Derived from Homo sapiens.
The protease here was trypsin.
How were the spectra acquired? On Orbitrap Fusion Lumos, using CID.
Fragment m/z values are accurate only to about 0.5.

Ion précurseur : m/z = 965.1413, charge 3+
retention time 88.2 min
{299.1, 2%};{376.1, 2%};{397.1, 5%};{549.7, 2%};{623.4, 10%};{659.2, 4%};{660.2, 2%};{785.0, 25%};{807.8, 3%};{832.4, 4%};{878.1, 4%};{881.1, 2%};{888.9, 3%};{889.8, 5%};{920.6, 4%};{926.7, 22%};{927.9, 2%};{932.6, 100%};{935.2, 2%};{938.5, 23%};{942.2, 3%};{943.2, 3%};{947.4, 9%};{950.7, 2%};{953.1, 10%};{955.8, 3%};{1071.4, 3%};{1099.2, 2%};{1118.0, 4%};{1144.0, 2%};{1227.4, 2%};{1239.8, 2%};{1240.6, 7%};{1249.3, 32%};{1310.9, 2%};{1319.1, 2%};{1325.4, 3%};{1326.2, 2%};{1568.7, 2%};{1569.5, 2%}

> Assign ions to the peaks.
376.1 (y1+); 659.2 (y3+); 942.2 (y6+); 623.4 (y8++); 1568.7 (y11+); 785.0 (y11++); 878.1 (y12++); 935.2 (y13++); 1071.4 (y16++); 1249.3 (y20++); 397.1 (b1+); 1325.4 (b10+); 927.9 (b15-H3PO4++); 932.6 (precursor-H3PO4+++); 660.2 (y3+ iso1); 943.2 (y6+ iso1); 1326.2 (b10+ iso1)

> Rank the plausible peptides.
(+229.16)-S(+79.97)PNGSSSVNWPPEFRPGEPWK(+229.16) [0.85] or (+229.16)-SPNGS(+79.97)SSVNWPPEFRPGEPWK(+229.16) [0.05]
Localization is not certain.